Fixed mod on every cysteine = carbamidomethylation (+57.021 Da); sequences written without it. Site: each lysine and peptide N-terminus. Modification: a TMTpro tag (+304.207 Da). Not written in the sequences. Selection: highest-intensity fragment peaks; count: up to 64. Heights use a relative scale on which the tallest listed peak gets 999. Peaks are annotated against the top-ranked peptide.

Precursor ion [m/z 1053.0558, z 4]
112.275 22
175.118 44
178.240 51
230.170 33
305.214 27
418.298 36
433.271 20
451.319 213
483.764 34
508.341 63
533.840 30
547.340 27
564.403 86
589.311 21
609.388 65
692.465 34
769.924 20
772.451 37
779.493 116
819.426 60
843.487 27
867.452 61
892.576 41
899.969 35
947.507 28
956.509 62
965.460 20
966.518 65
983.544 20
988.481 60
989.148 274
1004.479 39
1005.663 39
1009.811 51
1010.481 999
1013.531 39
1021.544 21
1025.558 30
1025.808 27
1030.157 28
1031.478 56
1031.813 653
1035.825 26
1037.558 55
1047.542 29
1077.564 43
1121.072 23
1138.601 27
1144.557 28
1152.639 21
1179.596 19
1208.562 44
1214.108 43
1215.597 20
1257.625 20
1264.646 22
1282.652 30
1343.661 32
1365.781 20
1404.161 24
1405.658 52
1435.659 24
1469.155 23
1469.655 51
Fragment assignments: 305.21 = whole tag | 418.30 = b1+ | 451.32 = y1+ | 533.84 = b4++ | 547.34 = b2+ | 564.40 = y2+ | 692.47 = y3+ | 779.49 = y4+ | 892.58 = y5+ | 899.97 = b12++ | 947.51 = b13-H2O++ | 956.51 = b13++ | 1005.66 = y6+ | 1013.53 = b14++ | 1077.56 = b15++ | 1121.07 = b16++ | 1214.11 = b18++ | 1257.63 = b19++ | 1264.65 = y31+++ | 1365.78 = b7+
Proposed peptides:
#1 LESKPSN(deam)GDSSSINQSADSGGTDNFVLISQLK (high, 95%)
PTMs: deamidation on N7; Elemental formula: C161[13C]21H297N41[15N]6O65; Monoisotopic mass: 4208.1906 Da; Precursor mass error: +0.8 ppm; Explained intensity: 22%; Bonds covered: 17 of 31; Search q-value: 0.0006; Taxon: Homo sapiens

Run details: Species sampled: Homo sapiens. Sample details: strain: GSC456; material: glioblastoma stem cells; health: glioblastoma; fraction: 04. Peptides were produced with trypsin as the protease. These are HCD spectra acquired on Orbitrap Fusion Lumos.